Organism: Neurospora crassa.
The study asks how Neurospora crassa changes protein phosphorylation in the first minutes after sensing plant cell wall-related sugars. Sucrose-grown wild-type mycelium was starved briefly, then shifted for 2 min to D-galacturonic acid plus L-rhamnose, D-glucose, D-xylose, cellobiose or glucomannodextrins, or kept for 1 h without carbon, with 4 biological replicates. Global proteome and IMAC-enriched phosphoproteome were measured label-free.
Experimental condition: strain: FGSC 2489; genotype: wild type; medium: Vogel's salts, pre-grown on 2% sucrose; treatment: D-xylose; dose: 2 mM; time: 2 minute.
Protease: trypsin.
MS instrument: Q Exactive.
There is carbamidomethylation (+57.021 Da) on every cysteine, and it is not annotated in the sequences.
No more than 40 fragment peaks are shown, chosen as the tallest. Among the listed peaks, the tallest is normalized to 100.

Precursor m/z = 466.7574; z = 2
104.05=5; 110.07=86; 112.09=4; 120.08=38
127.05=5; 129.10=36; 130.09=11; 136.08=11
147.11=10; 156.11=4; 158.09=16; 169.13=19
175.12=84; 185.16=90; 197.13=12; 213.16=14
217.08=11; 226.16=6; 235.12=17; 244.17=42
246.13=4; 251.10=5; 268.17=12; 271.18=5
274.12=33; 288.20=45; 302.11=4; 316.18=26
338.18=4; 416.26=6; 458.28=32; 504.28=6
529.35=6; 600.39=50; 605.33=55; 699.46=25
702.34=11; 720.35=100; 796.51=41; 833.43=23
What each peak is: 175.12 [y1], 288.20 [y2], 504.28 [y4], 605.33 [y5], 720.35 [y6], 833.43 [y7], 213.16 [b2], 158.09 [y1-NH3], 271.18 [y2-NH3], 702.34 [y6-H2O], 185.16 [a2], 217.08 [int DT], 112.09 [immonium R-NH3]
Putative peptide: VLDTSEIR [near certain]
Monoisotopic mass: 931.4975 Da; Error: +3.0 ppm; Share of listed intensity explained: 46%; Cleavages seen: 6 of 7; Organism: Neurospora crassa; Order taken from the database: S5-E6